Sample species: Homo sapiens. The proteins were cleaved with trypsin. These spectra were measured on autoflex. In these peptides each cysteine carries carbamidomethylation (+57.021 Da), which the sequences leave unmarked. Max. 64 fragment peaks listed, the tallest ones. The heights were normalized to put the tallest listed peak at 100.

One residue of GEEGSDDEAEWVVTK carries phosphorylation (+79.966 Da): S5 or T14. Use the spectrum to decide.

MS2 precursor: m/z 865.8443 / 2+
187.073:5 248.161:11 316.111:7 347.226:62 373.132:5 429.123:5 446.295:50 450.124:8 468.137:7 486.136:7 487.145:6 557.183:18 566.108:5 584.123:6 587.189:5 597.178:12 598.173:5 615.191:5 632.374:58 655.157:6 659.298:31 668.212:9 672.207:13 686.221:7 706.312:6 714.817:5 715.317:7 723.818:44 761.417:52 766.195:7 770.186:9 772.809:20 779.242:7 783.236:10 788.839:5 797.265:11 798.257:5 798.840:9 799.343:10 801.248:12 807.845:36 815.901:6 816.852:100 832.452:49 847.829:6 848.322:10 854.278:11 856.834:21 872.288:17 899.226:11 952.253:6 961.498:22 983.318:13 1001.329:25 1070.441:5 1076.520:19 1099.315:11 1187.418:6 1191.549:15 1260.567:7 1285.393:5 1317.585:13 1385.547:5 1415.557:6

With the modification at S5, the peptide reads GEEGS[Phospho]DDEAEWVVTK. S5, not T14, is consistent with y3 at 347.226, y5 at 632.374 and y6 at 761.417.

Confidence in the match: 0.99
Peak labels: 187.07 b2, 248.16 y2, 316.11 b3, 347.23 y3, 373.13 b4, 446.30 y4, 557.18 b6-H3PO4, 632.37 y5, 655.16 b6, 659.30 y12-H3PO4(2+), 672.21 b7-H3PO4, 723.82 y13-H3PO4(2+), 761.42 y6, 770.19 b7, 772.81 y13(2+), 801.25 b8-H3PO4, 816.85 precursor-H3PO4(2+), 832.45 y7, 856.83 precursor-H2O(2+), 872.29 b9-H3PO4, 899.23 b8, 952.25 b9-H2O, 961.50 y8, 1001.33 b10-H3PO4, 1076.52 y9, 1099.32 b10, 1187.42 b11-H3PO4, 1191.55 y10, 1260.57 y11-H3PO4, 1285.39 b11, 1317.59 y12-H3PO4, 1385.55 b13-H3PO4, 1415.56 y12